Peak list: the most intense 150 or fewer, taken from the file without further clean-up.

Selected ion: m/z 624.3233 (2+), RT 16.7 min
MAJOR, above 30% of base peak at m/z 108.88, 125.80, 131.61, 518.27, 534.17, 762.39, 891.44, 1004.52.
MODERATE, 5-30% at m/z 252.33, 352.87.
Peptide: DKIEMIGNATR
Posterior probability: 0.90
Modifications: none
Elemental formula: C51H90N16O18S
Theoretical neutral mass: 1246.6340 Da
Error: -1.5 ppm
Share of listed intensity explained: 56%
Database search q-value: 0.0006
From protein: Phosphate butyryltransferase (CPZ25_017115, A0A4P9CBH7)
Neutral mass: 1246.632 Da
Residues whose order the peaks leave open: D1-K2, M5-I6, G7-R11
Annotated peaks:
518.27	y5
762.39	y7
891.44	y8
1004.52	y9

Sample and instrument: The sample was obtained from Eubacterium maltosivorans. Eubacterium maltosivorans, a human gut bacterium, was grown on different quaternary amines (carnitine, choline, betaine) and a further condition to identify proteins such as trimethylamine methyltransferases and bacterial microcompartment proteins involved in their degradation. Each condition was done in two biological replicates and analysed by shotgun proteomics. Cell pellets were sonicated, reduced (DTT), denatured (urea), alkylated (acrylamide), cleaned up by PAC on speedbeads, trypsin-digested overnight; peptides analysed by nanoLC-MS/MS on an Orbitrap Exploris 480. Conditions of this sample: material: cells; medium: basal medium with 2.5 g/L peptone and 2.5 g/L yeast extract; treatment: carnitine; dose: 20 mM; time: late exponential phase. The protease here was trypsin. Tandem mass spectra were obtained on Orbitrap Exploris 480 by means of HCD fragmentation.